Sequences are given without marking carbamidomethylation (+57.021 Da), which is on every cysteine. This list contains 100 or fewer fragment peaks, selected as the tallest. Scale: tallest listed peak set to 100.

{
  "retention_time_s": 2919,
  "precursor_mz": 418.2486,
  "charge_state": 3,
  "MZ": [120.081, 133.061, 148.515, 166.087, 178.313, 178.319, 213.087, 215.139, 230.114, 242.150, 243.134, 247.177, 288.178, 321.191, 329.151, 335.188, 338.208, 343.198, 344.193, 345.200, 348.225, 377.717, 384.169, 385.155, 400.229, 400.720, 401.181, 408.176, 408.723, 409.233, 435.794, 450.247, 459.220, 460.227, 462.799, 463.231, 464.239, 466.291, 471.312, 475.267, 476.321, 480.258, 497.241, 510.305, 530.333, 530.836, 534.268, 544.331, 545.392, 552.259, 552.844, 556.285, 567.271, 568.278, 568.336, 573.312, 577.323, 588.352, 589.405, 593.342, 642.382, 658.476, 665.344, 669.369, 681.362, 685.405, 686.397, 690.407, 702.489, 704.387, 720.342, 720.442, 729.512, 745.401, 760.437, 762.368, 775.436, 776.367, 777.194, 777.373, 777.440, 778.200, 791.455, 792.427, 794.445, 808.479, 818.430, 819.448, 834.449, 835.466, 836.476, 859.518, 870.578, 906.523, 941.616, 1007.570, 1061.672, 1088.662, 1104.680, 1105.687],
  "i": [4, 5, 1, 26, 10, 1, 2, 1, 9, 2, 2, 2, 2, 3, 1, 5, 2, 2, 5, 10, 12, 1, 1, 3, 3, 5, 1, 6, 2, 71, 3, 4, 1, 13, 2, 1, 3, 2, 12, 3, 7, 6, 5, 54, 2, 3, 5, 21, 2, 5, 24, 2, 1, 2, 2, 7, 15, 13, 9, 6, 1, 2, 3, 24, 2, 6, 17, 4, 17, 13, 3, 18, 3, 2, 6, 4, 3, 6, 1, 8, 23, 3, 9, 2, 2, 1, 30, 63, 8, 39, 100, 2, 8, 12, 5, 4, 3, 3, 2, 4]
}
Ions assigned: 120.081 Imm-F, 166.087 y1, 247.177 c2, 329.151 y2, 348.225 c3, 384.169 z3, 435.794 c8^2, 462.799 b9^2, 471.312 c9^2, 476.321 c4, 497.241 y4, 544.331 b10^2, 552.259 z5, 552.844 c10^2, 568.278 y5, 568.336 z10^2, 589.405 c5, 665.344 z6, 681.362 y6, 702.489 c6, 794.445 y7, 870.578 c8, 906.523 z8, 941.616 c9, 1007.570 z9, 1104.680 c10
Best hit: TKTKILAPAYF
Probability: 99%
Mods: none; Theoretical neutral mass: 1251.7227 Da; Cleavages seen: 10 of 10; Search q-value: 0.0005; Source protein: Acid ceramidase (ASAH1, Q13510); Observed mass: 1251.724 Da; Stretches of unproven order: none

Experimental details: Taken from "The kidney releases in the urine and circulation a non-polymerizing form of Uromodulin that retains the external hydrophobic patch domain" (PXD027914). The biological source of the sample is Homo sapiens. Recorded for this sample: method: Orbitrap Fusion Lumos, chymotrypsin digest, EThcD. The proteins had been digested by chymotrypsin. Ions fragmented via EThcD.